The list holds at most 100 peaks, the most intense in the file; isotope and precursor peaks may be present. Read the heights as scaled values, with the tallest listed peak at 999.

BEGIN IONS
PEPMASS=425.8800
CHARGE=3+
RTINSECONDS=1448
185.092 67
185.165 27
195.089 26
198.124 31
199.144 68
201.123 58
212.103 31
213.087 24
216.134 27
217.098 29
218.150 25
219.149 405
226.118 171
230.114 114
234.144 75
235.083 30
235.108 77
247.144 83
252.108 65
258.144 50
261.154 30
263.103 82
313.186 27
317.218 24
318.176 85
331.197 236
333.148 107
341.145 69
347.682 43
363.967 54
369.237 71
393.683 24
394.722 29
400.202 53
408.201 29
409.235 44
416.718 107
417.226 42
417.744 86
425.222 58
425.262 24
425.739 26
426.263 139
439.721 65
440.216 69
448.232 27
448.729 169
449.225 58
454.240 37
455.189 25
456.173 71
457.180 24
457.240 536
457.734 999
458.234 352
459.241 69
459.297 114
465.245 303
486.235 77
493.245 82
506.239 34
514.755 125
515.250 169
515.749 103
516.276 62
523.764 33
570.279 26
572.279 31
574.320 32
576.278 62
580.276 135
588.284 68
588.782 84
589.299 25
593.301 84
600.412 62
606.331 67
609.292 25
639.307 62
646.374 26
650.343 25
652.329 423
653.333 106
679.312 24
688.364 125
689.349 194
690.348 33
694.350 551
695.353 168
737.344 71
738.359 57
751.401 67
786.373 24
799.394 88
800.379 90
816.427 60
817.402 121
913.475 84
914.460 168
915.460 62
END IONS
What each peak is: y2 +SK = 234.144; y3 +P = 331.197; y4 +K = 459.297; y5 +D = 574.320; y6 +N[Deamidated] = 689.349; y7 +Q = 817.402; y8 +P = 914.460; y8++ = 457.734; y9++ +D = 515.250; y10++ +F = 588.782; b2 +VF = 247.144; y2-H2O = 216.134; y3-H2O = 313.186; y7-H2O = 799.394; y7-NH3 = 800.379; y7-H2O++ = 400.202; y8-H2O++ = 448.729; y9-H2O++ = 506.239; y10-NH3++ = 580.276; a2 = 219.149; internal DPQ = 341.145; internal DPQN[Deamidated] = 456.173; internal DPQN[Deamidated] 13C = 457.180; y8++ 13C = 458.234; y9++ 13C = 515.749; y6 13C = 690.348; y8 13C = 915.460
Proposed peptide: VFDPQN[Deamidated]DKPSK
Reliability: more likely than not, 70%
Not ruled out: VFDPQ[Deamidated]NDKPSK (less likely, 30%)
Protein: Actin-related protein 2/3 complex subunit 3 (ARPC3, O15145)
Position in protein: 148-158
Taxon: Homo sapiens

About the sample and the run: The sample is from Homo sapiens. Conditions of this sample: material: exosomes (extracellular vesicles) from AML blasts; clinical group: acute myeloid leukemia; method: LC-MS/MS, Q Exactive. The protease used was trypsin. The data were collected using HCD fragmentation.